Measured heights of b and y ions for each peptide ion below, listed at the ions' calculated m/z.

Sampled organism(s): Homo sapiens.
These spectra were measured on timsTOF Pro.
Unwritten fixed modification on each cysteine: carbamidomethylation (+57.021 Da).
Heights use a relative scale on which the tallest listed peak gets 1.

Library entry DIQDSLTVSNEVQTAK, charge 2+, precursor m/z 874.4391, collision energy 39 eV
218.150:0.12 [y2+]
229.118:0.14 [b2+]
319.198:0.25 [y3+]
357.177:0.10 [b3+]
447.256:0.31 [y4+]
472.204:0.33 [b4+]
546.325:0.25 [y5+]
559.236:0.58 [b5+]
672.320:0.29 [b6+]
675.367:0.34 [y6+]
773.368:0.34 [b7+]
789.410:0.17 [y7+]
872.436:0.09 [b8+]
876.442:1.00 [y8+]
959.468:0.19 [b9+]
975.511:0.55 [y9+]
1073.511:0.16 [b10+]
1076.558:0.76 [y10+]
1189.642:0.19 [y11+]
1202.554:0.12 [b11+]
1276.674:0.12 [y12+]
1301.622:0.22 [b12+]
1391.701:0.27 [y13+]
1429.681:0.05 [b13+]
1519.760:0.07 [y14+]

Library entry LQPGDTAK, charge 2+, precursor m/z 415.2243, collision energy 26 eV
242.150:0.64 [b2+]
319.198:0.49 [y3+]
339.203:1.00 [b3+]
396.224:0.51 [b4+]
434.225:0.47 [y4+]
491.246:0.16 [y5+]
588.299:0.79 [y6+]
612.299:0.26 [b6+]
683.336:0.42 [b7+]
716.357:0.69 [y7+]

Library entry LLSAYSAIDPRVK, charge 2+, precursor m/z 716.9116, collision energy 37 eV
499.335:0.97 [y4+]
706.377:0.56 [b7+]
727.446:0.75 [y6+]
934.488:0.87 [b9+]
1119.616:0.92 [y10+]
1286.710:1.00 [b12+]

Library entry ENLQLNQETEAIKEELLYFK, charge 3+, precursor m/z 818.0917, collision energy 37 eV
485.235:0.62 [b4+]
570.329:0.55 [y4+]
598.320:0.48 [b5+]
806.927:0.40 [y13++]
812.455:0.42 [y6+]
927.978:0.58 [y15++]
941.498:0.42 [y7+]
984.520:1.00 [y16++]
1048.549:0.88 [y17++]
1069.593:0.36 [y8+]
1105.091:0.59 [y18++]
1270.591:0.47 [b11+]

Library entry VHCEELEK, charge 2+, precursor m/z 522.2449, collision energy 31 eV
276.155:0.11 [y2+]
397.165:0.69 [b3+]
518.282:0.91 [y4+]
655.250:0.86 [b5+]
768.334:1.00 [b6+]
807.355:0.75 [y6+]
897.377:0.31 [b7+]
944.414:0.81 [y7+]

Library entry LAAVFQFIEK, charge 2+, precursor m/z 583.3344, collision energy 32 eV
536.308:0.31 [y4+]
664.366:0.59 [y5+]
811.435:1.00 [y6+]
981.540:0.75 [y8+]
1052.578:0.09 [y9+]

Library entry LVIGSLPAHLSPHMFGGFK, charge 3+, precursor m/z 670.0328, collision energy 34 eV
408.224:0.66 [y4+]
501.311:0.61 [b10++]
713.358:0.81 [y13++]
813.417:0.32 [y15++]
841.927:0.95 [y16++]
898.469:1.00 [y17++]
920.445:0.42 [y8+]
1007.477:0.15 [y9+]
1120.561:0.40 [y10+]
1425.710:0.30 [y13+]

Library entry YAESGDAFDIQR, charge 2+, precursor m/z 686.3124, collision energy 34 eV
235.108:0.52 [b2+]
364.150:0.40 [b3+]
416.262:1.00 [y3+]
531.289:0.48 [y4+]
678.357:0.34 [y5+]
749.394:0.17 [y6+]
864.421:0.28 [y7+]
921.442:0.14 [y8+]
1008.474:0.37 [y9+]
1137.517:0.39 [y10+]
1208.554:0.34 [y11+]